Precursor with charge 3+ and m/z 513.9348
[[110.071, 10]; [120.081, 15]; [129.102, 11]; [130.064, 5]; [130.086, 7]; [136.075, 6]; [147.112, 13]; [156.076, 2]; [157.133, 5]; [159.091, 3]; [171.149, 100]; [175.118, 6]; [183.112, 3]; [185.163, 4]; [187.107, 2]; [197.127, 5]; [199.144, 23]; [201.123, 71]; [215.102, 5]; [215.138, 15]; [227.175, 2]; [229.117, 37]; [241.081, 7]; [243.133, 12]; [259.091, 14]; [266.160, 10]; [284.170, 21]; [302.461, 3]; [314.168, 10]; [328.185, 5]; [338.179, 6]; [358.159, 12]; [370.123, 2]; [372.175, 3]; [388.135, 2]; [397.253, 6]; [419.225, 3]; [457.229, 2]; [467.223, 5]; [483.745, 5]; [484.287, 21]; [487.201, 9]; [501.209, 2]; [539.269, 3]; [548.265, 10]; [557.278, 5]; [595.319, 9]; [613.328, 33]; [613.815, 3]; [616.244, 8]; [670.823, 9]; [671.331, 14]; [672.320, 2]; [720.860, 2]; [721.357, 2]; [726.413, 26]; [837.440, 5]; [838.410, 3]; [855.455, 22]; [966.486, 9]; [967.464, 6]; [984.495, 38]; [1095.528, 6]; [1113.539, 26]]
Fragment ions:
* 147.112 = y1 +K
* 284.170 = y2 +H
* 397.253 = y3 +L
* 484.287 = y4 +S
* 613.328 = y5 +E
* 726.413 = y6 +I
* 855.455 = y7 +E
* 984.495 = y8 +E
* 1113.539 = y9 +E
* 557.278 = y9++
* 613.815 = y10++ +L
* 671.331 = y11++ +D
* 720.860 = y12++ +V
* 199.144 = b2 +VV
* 314.168 = b3 +D
* 129.102 = y1-H2O
* 130.086 = y1-NH3
* 266.160 = y2-H2O
* 595.319 = y5-H2O
* 837.440 = y7-H2O
* 419.225 = y7-H2O++
* 966.486 = y8-H2O
* 967.464 = y8-NH3
* 483.745 = y8-H2O++
* 1095.528 = y9-H2O
* 548.265 = y9-H2O++
* 171.149 = a2
* 183.112 = internal SL-H2O
* 187.107 = internal VD-CO
* 201.123 = internal SL
* 215.102 = internal VD
* 215.138 = internal LE-CO
* 229.117 = internal DL
* 241.081 = internal EE-H2O
* 243.133 = internal LE
* 259.091 = internal EE
* 328.185 = internal VDL
* 338.179 = internal SLH
* 358.159 = internal DLE
* 370.123 = internal EEE-H2O
* 372.175 = internal LEE
* 388.135 = internal EEE
* 457.229 = internal VDLE
* 467.223 = internal ESLH
* 487.201 = internal DLEE
* 110.071 = Imm-H
* 721.357 = y12++ isotope
Putative IDs:
  VVDLEEEIESLHK (99%)
Cleavages seen: 12 of 12; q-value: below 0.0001; Precursor neutral mass: 1538.783 Da

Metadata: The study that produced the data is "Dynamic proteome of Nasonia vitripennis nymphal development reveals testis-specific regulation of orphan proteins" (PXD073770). Taxonomy: Nasonia vitripennis. The protease here was trypsin. Analysis was carried out on Q Exactive HF.